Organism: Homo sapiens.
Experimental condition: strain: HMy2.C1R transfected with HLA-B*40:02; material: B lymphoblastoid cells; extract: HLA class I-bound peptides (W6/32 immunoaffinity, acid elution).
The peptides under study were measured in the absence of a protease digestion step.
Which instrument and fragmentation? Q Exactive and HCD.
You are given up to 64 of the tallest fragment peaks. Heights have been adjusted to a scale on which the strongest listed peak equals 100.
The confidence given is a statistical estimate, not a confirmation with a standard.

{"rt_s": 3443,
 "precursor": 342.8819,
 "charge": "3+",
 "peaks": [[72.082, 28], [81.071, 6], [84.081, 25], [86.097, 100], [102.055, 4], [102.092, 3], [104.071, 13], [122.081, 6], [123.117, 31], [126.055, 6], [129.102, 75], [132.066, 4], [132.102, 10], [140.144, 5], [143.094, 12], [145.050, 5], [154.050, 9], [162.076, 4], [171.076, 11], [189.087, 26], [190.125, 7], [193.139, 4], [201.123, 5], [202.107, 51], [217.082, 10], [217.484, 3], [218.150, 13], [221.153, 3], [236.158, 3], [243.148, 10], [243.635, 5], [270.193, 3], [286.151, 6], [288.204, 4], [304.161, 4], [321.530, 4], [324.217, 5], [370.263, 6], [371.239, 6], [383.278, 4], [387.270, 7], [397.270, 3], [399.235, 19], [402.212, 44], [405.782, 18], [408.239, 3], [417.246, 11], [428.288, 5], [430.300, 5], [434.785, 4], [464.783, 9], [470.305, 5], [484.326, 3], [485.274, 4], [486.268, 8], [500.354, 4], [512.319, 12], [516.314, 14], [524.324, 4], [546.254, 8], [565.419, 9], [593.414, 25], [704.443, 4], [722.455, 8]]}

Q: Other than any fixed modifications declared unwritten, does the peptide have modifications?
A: No, nothing to report.

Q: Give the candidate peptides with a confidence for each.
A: SEIRLPLKA (99%)

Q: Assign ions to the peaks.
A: 84.081: imm. K-17 | 86.097: imm. L/I | 102.055: imm. E | 189.087: a2 | 201.123: y2-17 | 217.082: b2 | 218.150: y2 | 243.635: b4^2+ | 383.278: int. IRL | 397.270: y7-17^2+ | 399.235: int. EIR | 405.782: y7^2+ | 428.288: y4 | 470.305: y8^2+ | 486.268: b4 | 512.319: int. EIRL

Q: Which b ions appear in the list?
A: b2 and b4.